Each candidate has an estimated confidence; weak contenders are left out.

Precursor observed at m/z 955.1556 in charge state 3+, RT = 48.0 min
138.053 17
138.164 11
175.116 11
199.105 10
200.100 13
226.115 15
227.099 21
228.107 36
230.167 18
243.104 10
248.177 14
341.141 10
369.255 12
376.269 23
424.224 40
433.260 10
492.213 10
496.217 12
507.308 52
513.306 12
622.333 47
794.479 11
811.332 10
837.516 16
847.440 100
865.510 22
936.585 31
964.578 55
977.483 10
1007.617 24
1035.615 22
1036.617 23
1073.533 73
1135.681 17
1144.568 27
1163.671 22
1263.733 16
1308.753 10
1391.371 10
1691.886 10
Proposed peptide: VLRPQVTAVAQQNQGEAPEPQDMK[+229.1629]
Conf.: high, 99%
Modifications: a TMT 6/10/11-plex tag on K24; Mass error: -14.3 ppm; Intensity explained: 79%; Bonds covered: 12 of 23; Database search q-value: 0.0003; From protein: Cytoplasmic dynein 1 heavy chain 1 (Dync1h1, Q9JHU4); Observed mass: 2862.445 Da; Order not shown by the fragments: V1-R3, P4-T7, Q12-E16, P18-E19, P20-Q21
Interpreted peaks: y1+ = 376.269, y2+ = 507.308, y3+ = 622.333, y5+ = 847.440, y5++ = 424.224, y7+ = 1073.533, y8+ = 1144.568, b3+ = 369.255, b7+ = 794.479, b8+ = 865.510, b8++ = 433.260, b9+ = 964.578, b10+ = 1035.615, b11+ = 1163.671, a8+ = 837.516, a9+ = 936.585, a10+ = 1007.617, a11+ = 1135.681, internal PE-CO = 199.105, internal AQ = 200.100, internal PQ = 226.115, internal PE = 227.099, internal QN = 243.104, internal PQD = 341.141, intact tag = 230.167, b10+ isotope = 1036.617

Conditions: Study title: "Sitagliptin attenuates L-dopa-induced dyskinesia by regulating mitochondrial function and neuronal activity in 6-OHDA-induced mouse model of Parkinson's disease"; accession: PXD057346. The biological source of the sample is Mus musculus. Recorded for this sample: run type: fraction series; material: striatum; mixed conditions: vehicle + L-dopa and sitagliptin + L-dopa; fraction: fraction 07. Protein digestion was performed with trypsin. Which instrument and fragmentation? Orbitrap Exploris 240 and HCD.